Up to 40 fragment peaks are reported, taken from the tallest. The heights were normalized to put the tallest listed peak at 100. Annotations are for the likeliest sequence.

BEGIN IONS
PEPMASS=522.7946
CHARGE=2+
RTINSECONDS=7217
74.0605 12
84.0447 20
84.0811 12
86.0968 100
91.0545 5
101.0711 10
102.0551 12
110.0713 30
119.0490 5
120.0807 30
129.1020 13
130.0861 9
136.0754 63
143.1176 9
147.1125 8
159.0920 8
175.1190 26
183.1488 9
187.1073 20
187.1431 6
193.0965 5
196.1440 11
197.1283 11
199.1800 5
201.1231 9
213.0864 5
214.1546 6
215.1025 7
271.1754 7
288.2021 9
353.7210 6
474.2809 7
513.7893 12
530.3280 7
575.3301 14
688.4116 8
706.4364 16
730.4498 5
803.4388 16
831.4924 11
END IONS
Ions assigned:
175.12,y1 +R
288.20,y2 +I
474.28,y3 +W
575.33,y4 +T
688.41,y5 +L
803.44,y6 +D
271.18,y2-NH3
101.07,a1
214.15,a2
513.79,precursor-H2O^2
74.06,imm(T)
84.04,imm(Q-NH3)
86.10,imm(L/I)
159.09,imm(W)
Hits: {"QLDLTWIR": "99%"}
Calculated monoisotopic mass: 1043.5764 Da
Mass error: -1.7 ppm
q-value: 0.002
Protein match: Adhesion G protein-coupled receptor B2 (Adgrb2, Q8CGM1)
Species: Mus musculus

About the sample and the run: Material from Mus musculus was analysed. The sample: genotype: wild type. enzyme=trypsin. Peptides were fragmented with HCD and the spectra were recorded on Q Exactive Plus.